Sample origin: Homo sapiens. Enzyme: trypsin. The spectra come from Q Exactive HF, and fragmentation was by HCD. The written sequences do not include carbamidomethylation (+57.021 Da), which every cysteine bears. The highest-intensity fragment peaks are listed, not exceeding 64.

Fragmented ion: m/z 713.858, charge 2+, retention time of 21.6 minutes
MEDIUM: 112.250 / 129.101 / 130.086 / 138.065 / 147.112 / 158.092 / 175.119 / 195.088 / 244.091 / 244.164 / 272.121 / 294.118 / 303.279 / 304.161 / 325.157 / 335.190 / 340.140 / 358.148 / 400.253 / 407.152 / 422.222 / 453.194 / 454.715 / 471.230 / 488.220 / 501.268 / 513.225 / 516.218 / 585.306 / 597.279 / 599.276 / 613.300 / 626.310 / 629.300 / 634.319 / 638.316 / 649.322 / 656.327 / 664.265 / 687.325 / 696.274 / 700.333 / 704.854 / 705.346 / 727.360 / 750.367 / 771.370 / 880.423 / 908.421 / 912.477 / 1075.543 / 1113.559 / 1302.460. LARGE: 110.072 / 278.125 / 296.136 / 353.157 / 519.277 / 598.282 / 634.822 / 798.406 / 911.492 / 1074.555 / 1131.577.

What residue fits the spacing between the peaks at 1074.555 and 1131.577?
The gap equals 57.022 and corresponds to glycine (G), which has a residue mass of 57.021.

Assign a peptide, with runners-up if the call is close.
SAHGYIAAHPSSTK
ID confidence: 0.99

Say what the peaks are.
110.072 is immonium H, 129.101 is y1-18, 130.086 is y1-17, 147.112 is y1, 195.088 is internal HG, 272.121 is internal PSS, 278.125 is b3-18, 296.136 is b3, 325.157 is a4, 335.190 is y3, 353.157 is b4, 358.148 is internal HGY, 422.222 is y4, 454.715 is b9^2+, 471.230 is internal HGYI, 488.220 is a5, 501.268 is y5-18, 516.218 is b5, 519.277 is y5, 626.310 is y12-17^2+, 629.300 is b6, 634.822 is y12^2+, 638.316 is y6-18, 656.327 is y6, 700.333 is b7, 704.854 is parent-18^2+, 705.346 is parent-17^2+, 727.360 is y7, 771.370 is b8, 798.406 is y8, 908.421 is b9, 911.492 is y9, 1074.555 is y10, 1113.559 is y11-18, 1131.577 is y11

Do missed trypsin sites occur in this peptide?
No site was missed.

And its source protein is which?
Serine/threonine-protein kinase PAK 3 (PAK3, O75914), residues 161 to 174.

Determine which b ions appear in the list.
b3, b4, b5, b6, b7, b8 and b9.

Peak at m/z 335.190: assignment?
What appears at m/z 335.190 is y3, namely the last 3 residues (STK), charge 1+.